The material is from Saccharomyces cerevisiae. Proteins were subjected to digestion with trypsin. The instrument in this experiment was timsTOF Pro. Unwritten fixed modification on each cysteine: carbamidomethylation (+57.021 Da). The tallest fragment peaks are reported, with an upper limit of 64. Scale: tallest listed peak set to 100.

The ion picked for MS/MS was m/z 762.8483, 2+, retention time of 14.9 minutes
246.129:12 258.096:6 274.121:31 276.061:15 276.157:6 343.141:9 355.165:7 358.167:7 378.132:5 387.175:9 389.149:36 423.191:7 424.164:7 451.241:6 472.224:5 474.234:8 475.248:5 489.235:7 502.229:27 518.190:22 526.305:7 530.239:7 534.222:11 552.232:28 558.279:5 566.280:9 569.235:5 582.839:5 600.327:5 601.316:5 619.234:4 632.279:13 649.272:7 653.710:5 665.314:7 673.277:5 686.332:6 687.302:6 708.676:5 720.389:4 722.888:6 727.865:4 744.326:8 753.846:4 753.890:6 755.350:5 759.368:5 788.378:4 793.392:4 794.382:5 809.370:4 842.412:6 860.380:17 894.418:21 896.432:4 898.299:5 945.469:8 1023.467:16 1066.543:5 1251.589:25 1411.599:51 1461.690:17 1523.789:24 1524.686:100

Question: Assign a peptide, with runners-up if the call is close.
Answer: LCDLETQLEM[Oxidation]EK [99%]

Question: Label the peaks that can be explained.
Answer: y2 at 276.157, y3 at 423.191, y4 at 552.232, y5 at 665.314, y6 at 793.392, y7 at 894.418, y8 at 1023.467, y10 at 1251.589, y11 at 1411.599, b2 at 274.121, b3 at 389.149, b4 at 502.229, b7 at 860.380, y4-H2O at 534.222, y5-CH4SO at 601.316, a2 at 246.129, a4 at 474.234, precursor-H2O²⁺ at 753.846, precursor at 1524.686, internal CDLE at 518.190

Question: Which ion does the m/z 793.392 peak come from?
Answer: Assignment for m/z 793.392: y6, i.e. the last 6 residues (QLEMEK), charge 1+.

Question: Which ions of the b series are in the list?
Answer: b2, b3, b4 and b7.